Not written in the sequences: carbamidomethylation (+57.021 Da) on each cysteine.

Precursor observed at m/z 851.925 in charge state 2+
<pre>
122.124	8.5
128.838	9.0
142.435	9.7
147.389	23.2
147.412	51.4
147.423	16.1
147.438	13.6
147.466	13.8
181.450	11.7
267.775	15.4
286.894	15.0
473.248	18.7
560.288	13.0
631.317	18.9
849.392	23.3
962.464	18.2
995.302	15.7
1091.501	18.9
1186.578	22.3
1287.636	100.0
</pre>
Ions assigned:
473.248	y(4)
560.288	y(5) +S
631.317	y(6) +A
849.392	y(7) +W[Dioxidation]
962.464	y(8) +L
1091.501	y(9) +E
1287.636	y(11) +PV
Ranking:
1. VTTNPVELW[Dioxidation]ASPNSR 90%
Elemental formula: C73H115N21O26 | Share of listed intensity explained: 48% | Bond coverage: 7 of 14 | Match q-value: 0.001 | Species: Trichoplusia ni | Precursor neutral mass: 1701.835 Da | Residues the ladder does not order: V1-N4, P5-V6, P12-R15

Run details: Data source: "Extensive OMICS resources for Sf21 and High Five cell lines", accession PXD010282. Species listed for the study: Spodoptera frugiperda and Trichoplusia ni. Sample conditions: strain: High Five; material: cells; extract: tryptic peptides, high pH reversed-phase prefractionated; method: MaxQuant Andromeda peak list, HCD FTMS. The protein sample was treated with trypsin for digestion. Multiply charged fragments may be listed at their singly charged m/z, since the data were charge-deconvoluted.